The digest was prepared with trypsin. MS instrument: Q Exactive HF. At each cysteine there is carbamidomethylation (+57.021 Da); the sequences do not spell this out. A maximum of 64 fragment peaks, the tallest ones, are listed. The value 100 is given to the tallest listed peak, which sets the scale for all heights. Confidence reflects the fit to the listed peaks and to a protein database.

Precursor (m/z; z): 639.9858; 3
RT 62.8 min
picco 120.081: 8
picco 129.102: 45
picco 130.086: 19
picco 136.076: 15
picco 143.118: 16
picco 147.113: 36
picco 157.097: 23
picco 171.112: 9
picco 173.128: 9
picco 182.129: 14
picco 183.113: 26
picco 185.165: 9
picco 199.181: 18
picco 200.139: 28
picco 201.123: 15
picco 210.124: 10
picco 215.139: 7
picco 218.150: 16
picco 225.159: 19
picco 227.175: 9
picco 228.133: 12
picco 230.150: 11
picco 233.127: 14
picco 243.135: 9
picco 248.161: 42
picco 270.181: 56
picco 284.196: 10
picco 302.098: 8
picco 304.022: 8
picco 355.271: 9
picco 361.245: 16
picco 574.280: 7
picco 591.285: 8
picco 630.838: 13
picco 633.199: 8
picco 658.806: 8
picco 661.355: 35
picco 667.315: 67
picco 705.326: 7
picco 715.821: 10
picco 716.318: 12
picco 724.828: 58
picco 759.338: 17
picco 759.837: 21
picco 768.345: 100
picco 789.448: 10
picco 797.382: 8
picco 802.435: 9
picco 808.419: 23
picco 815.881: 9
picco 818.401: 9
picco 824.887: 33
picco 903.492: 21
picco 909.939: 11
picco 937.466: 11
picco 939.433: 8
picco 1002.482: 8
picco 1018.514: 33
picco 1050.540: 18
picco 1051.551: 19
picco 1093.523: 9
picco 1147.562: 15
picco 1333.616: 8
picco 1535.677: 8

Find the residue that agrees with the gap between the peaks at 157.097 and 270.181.
The step is 113.084; leucine or isoleucine (L/I) has residue mass 113.084 and matches it.

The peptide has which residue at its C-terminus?
Lysine (K).

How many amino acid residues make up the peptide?
It has 18 residues.

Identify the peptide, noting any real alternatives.
VGLLSN(+0.98)GEEDNKGNELTK
Probability correct: 99%
Competing matches: nothing close

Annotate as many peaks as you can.
y1 = 147.113, y2 = 248.161, y3 = 361.245, y6 = 661.355, y7 = 789.448, y8 = 903.492, y9 = 1018.514, y10 = 1147.562, y10^2 = 574.280, y12 = 1333.616, y12^2 = 667.315, y13^2 = 724.828, y14 = 1535.677, y14^2 = 768.345, y15^2 = 824.887, y17^2 = 909.939, b2 = 157.097, b3 = 270.181, y1-NH3 = 130.086, y2-H2O = 230.150, y12-NH3^2 = 658.806, y13-H2O^2 = 715.821, y13-NH3^2 = 716.318, y14-H2O^2 = 759.338, y14-NH3^2 = 759.837, y15-H2O^2 = 815.881, a2 = 129.102, int GL-CO = 143.118, int GL = 171.112, int LS-CO = 173.128, int LS-H2O = 183.113, int LL-CO = 199.181, int LS = 201.123, int LT = 215.139, int LL = 227.175, int EL = 243.135, int GLL = 284.196, int N(+0.98)GE = 302.098

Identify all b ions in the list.
b2 and b3.

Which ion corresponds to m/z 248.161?
The identity of the m/z 248.161 peak is y2: the last 2 residues (TK), charge 1+.

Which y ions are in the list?
y1, y2, y3, y6, y7, y8, y9, y10, y12, y13, y14, y15 and y17.